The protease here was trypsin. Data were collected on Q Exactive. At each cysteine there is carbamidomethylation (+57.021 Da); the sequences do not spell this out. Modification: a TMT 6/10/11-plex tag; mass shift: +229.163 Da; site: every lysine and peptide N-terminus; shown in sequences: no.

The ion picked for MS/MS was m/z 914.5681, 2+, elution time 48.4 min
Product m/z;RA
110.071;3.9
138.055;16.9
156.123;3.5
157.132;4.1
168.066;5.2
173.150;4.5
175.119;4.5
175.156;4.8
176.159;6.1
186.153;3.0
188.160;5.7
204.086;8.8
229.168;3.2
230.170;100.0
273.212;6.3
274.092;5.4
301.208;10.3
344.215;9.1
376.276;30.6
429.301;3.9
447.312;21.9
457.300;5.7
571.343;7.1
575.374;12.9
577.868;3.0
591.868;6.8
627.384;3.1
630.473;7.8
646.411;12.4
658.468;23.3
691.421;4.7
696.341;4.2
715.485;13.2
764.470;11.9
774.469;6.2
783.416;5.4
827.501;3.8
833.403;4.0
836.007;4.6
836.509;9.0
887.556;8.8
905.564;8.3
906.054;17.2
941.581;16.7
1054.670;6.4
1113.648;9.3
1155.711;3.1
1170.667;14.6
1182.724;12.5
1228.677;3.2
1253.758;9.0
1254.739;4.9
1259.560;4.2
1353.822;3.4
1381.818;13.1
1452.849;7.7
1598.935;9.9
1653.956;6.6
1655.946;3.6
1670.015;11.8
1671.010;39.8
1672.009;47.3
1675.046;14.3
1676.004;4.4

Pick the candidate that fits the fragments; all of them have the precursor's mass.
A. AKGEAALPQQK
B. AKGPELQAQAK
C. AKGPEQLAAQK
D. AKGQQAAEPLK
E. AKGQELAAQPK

AKGPELQAQAK, candidate B. Matched b and y ions by option: 8 for A, 21 for B, 16 for C, 8 for D and 8 for E.

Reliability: very high, 99%
Assigned peaks: 230.170 cleaved tag, 273.212 a(1), 301.208 b(1), 376.276 y(1), 429.301 y(2)-H2O, 447.312 y(2), 575.374 y(3), 591.868 b(7)++, 627.384 b(8)++, 630.473 a(2), 646.411 y(4), 658.468 b(2), 691.421 b(9)++, 715.485 b(3), 764.470 y(10)++, 774.469 y(5), 887.556 y(6), 905.564 p-H2O++, 906.054 p-NH3++, 941.581 b(5), 1054.670 b(6), 1113.648 y(8), 1170.667 y(9), 1182.724 b(7), 1253.758 b(8), 1353.822 a(9), 1381.818 b(9), 1452.849 b(10)
Probable co-eluting peptide: NINPDVDHCCK, charge 2, m/z 915.46; its peaks: 457.300 b(2), 571.343 b(3), 696.341 y(3), 783.416 b(5), 833.403 y(4)